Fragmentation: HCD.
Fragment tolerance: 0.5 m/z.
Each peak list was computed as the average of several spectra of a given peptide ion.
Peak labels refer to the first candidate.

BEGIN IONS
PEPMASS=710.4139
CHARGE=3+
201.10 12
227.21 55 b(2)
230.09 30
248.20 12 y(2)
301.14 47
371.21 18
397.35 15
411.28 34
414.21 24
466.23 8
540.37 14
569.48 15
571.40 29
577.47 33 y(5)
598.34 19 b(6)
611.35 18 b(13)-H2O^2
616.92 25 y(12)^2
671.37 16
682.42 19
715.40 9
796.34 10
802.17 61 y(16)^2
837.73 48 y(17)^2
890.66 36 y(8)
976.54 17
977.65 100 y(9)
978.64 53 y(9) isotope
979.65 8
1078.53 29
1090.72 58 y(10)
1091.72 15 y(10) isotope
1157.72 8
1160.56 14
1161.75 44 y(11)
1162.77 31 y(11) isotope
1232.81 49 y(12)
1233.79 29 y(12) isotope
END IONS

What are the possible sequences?
LLDNAAADLAAISGQKPL(+6.02)ITK
Reliability: almost certain, 99%
Close rivals: nothing close

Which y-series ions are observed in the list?
y2, y5, y8, y9, y10, y11, y12, y16 and y17.

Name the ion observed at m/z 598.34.
It is b(6) at m/z 598.34: the first 6 residues (LLDNAA), charge 1+.

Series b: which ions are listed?
b2 and b6.